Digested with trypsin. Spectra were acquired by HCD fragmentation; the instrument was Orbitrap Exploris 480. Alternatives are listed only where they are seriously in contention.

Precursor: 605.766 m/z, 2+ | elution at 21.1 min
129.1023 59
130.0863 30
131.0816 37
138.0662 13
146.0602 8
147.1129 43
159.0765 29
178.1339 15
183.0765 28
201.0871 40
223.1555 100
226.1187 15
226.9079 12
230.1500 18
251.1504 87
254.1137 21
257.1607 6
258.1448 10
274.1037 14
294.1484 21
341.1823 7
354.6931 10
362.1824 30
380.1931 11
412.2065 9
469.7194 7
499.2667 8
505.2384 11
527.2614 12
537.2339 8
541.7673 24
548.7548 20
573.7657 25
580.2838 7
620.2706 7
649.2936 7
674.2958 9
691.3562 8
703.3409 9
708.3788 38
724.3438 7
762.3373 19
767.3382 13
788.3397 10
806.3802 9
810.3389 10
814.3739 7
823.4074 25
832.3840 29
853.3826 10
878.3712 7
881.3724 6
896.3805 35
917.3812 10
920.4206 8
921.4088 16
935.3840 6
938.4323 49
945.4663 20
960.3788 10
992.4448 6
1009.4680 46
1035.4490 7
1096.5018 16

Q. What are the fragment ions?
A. y1 +K = 147.1129 | y2 +M(ox) = 294.1484 | y4 +NE = 537.2339 | y7 +EFM(ox) = 960.3788 | b2 +HL = 251.1504 | b3 +E = 380.1931 | b4 +F = 527.2614 | b5 +M(ox) = 674.2958 | b6 +N = 788.3397 | b7 +E = 917.3812 | y1-H2O = 129.1023 | y1-NH3 = 130.0863 | y2-CH4SO = 230.1500 | y5-CH4SO = 620.2706 | y6-CH4SO = 767.3382 | y7-CH4SO = 896.3805 | y8-CH4SO = 1009.4680 | b3-H2O = 362.1824 | b6-CH4SO = 724.3438 | b7-CH4SO = 853.3826 | a2 = 223.1555 | a4 = 499.2667 | p-CH4SO++ = 573.7657

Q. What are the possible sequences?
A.
1. HLEFM(ox)NEM(ox)K | near certain, 99%